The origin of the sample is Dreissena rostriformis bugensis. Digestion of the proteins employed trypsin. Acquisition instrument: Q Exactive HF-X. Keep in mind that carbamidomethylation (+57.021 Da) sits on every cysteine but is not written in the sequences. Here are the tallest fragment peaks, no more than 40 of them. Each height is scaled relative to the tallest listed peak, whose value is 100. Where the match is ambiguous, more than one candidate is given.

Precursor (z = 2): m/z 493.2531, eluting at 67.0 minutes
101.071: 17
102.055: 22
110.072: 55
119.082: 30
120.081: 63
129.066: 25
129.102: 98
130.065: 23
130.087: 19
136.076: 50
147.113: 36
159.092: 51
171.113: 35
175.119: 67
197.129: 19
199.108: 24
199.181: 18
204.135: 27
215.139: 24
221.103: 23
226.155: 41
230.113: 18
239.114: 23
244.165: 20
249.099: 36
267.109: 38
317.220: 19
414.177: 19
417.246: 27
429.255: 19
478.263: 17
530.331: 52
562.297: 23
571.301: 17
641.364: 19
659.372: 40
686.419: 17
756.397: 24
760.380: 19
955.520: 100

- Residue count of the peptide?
  The peptide has 8 residues.

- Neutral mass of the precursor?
  984.492 Da, i.e. (m/z − 1.00728) × 2.

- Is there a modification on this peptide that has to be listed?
  Nope.

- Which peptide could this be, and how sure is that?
  TQEYFLGK
P(correct): 0.99

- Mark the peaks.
  129.102 → y1-H2O+
120.081 → F immonium
136.076 → Y immonium
147.113 → y1+
204.135 → y2+
756.397 → y6+
102.055 → E immonium
317.220 → y3+
130.087 → y1-NH3+
230.113 → b2+
101.071 → Q immonium

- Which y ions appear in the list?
  y1, y2, y3 and y6.

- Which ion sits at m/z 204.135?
  The peak at m/z 204.135 is y2+: the last 2 residues (GK), charge 1+.

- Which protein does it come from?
  Endoplasmic reticulum lectin 1 (DPMN_097413, A0A9D4LA86, Dreissena polymorpha), residues 194 to 201.